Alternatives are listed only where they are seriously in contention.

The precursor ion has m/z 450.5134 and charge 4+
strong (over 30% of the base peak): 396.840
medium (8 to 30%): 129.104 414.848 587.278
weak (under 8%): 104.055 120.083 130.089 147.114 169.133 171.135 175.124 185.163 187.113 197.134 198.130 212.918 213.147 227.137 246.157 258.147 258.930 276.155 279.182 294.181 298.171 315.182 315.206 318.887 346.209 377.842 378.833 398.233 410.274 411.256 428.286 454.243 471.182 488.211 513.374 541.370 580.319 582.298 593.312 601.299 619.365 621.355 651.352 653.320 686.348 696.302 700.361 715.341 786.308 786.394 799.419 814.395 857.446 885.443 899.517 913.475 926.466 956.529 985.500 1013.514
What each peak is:
mz,ion
147.11,y1
346.21,y3
315.21,b3
428.29,b4
541.37,b5
129.10,y1-H2O
130.09,y1-NH3
258.15,y2-NH3
410.27,b4-H2O
411.26,b4-NH3
513.37,a5
Top candidate: KSVLLVVSREDINAQK
Probability correct: 90%
Chemical formula: C78H139N23O25; Precursor mass error: -3.7 ppm; Share of listed intensity explained: 14%; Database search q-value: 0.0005; Source protein: Large ribosomal subunit protein uL4 (rplD, Q8NT08); Location: 153-168; Organism: Corynebacterium glutamicum

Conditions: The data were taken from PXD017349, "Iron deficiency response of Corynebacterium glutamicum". Species sampled: Corynebacterium glutamicum ATCC 13032. Cells disrupted by bead beating; soluble proteins digested in solution with trypsin; ultrafiltered through a 10 kDa filter; nanoLC-MS/MS shotgun (DDA) and SWATH-MS on a TripleTOF 6600. Digestion: trypsin. Tandem mass spectra were obtained on TripleTOF 6600.